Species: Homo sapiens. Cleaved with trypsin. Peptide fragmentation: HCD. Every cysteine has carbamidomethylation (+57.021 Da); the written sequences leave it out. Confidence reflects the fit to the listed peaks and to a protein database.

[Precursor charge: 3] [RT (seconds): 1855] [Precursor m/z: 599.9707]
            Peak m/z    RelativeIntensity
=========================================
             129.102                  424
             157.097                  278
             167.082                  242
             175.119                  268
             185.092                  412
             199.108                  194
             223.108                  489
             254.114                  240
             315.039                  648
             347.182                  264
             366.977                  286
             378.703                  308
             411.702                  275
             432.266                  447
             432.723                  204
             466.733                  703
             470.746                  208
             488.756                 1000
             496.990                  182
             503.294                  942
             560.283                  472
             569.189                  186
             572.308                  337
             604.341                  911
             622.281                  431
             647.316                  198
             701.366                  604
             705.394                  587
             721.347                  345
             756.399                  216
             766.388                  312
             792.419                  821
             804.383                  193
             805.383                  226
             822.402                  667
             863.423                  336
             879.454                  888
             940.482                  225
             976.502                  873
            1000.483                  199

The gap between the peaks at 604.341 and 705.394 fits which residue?
With a residue mass of 101.048, threonine (T) matches the gap of 101.053.

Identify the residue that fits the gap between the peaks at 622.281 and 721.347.
The separation is 99.066, consistent with valine (V) at residue mass 99.068.

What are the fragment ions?
175.119 y1; 503.294 y5; 604.341 y6; 705.394 y7; 792.419 y8; 879.454 y9; 976.502 y10; 488.756 y10^2; 622.281 b5; 721.347 b6; 822.402 b7; 411.702 b7^2; 804.383 b7-H2O; 223.108 a2; 157.097 int(PS-CO); 167.082 int(PS-H2O); 185.092 int(PS); 199.108 int(TP)

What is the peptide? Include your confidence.
- SYKNEVTPSSTTASVAR (0.99)